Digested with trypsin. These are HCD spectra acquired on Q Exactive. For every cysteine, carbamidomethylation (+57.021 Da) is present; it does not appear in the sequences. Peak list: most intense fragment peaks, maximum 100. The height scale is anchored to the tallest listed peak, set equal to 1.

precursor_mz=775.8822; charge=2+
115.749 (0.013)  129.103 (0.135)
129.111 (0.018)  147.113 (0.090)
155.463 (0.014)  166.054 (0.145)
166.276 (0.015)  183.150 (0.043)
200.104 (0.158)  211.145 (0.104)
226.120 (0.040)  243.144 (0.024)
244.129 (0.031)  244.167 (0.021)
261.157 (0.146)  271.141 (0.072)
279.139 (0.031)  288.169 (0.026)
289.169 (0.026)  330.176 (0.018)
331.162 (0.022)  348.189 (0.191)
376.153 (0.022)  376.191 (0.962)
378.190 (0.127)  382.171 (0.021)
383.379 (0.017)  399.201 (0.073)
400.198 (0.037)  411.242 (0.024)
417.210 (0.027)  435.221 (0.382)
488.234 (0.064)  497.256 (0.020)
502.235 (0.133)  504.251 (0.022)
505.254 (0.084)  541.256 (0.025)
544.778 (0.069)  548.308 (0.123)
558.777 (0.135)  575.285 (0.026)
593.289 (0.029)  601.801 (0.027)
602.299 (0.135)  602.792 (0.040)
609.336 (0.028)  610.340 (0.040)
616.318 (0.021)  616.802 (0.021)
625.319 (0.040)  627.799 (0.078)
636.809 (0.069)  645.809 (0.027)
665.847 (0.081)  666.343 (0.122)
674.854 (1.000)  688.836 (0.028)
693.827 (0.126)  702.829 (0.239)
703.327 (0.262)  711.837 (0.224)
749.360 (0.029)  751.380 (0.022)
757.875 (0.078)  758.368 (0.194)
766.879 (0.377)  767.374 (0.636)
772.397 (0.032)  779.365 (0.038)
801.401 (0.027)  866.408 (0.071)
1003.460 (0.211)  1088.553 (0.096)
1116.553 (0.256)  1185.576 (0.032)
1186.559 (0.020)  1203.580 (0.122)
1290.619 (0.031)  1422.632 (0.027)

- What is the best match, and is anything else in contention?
  - SDVGTRYSHLSSNK (99%)

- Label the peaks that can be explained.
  [(674.854, "y12^2"), (767.374, "parent-17^2"), (435.221, "y4"), (766.879, "parent-18^2"), (703.327, "b13^2 isotope"), (1116.553, "b10"), (702.829, "b13^2"), (1003.460, "b9"), (348.189, "y3"), (261.157, "y2"), (129.103, "y1-18"), (558.777, "b10^2"), (602.299, "b11^2"), (502.235, "b9^2"), (378.190, "y7-17^2"), (693.827, "b13-18^2"), (548.308, "y5"), (666.343, "y12-17^2"), (1203.580, "b11"), (1088.553, "a10"), (147.113, "y1"), (665.847, "y12-18^2"), (866.408, "b8"), (636.809, "b12-18^2"), (625.319, "y11^2"), (779.365, "b7"), (1185.576, "b11-18"), (772.397, "y7"), (244.129, "y2-17"), (1290.619, "b12"), (593.289, "b11-18^2"), (417.210, "y4-18"), (645.809, "b12^2"), (243.144, "y2-18"), (331.162, "y3-17"), (751.380, "a7"), (616.802, "y11-17^2"), (616.318, "y11-18^2"), (1186.559, "b11-17"), (330.176, "y3-18")]

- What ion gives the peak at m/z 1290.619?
  The peak at m/z 1290.619 comes from b12, that is, the first 12 residues (SDVGTRYSHLSS), charge 1+.